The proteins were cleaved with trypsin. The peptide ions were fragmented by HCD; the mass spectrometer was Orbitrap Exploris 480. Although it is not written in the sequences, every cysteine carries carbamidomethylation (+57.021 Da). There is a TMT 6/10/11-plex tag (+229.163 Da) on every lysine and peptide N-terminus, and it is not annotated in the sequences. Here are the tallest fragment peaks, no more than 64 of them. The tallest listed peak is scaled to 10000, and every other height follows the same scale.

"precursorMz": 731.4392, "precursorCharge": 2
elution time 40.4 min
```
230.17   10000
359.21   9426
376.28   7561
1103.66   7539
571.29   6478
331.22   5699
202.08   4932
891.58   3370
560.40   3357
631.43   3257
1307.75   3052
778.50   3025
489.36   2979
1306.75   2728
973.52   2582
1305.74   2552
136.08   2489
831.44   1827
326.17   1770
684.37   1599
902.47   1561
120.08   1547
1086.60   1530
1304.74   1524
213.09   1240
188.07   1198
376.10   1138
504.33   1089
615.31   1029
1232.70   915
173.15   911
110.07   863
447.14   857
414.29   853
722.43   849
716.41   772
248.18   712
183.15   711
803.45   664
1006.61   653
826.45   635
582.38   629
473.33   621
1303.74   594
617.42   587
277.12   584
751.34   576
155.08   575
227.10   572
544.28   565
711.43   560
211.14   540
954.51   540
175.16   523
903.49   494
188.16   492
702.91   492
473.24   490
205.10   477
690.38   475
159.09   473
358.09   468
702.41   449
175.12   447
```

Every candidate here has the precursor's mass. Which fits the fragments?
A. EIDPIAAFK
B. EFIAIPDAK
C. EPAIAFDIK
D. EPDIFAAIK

EPDIFAAIK, labeled D. Count of matched b and y ions: 6 for A, 4 for B, 8 for C and 14 for D.

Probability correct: 99%
Fragment matches:
immonium F	120.08
internal-PD	213.09
whole tag	230.17
internal-PDI	326.17
a1	331.22
b1	359.21
y1	376.28
internal-PDIF	473.24
y2	489.36
internal-PDIFA	544.28
y3	560.40
b3	571.29
internal-PDIFAA	615.31
y4	631.43
b4	684.37
p-H2O++	722.43
y5	778.50
a5	803.45
b5	831.44
y6	891.58
b7	973.52
y7	1006.61
b8	1086.60
y8	1103.66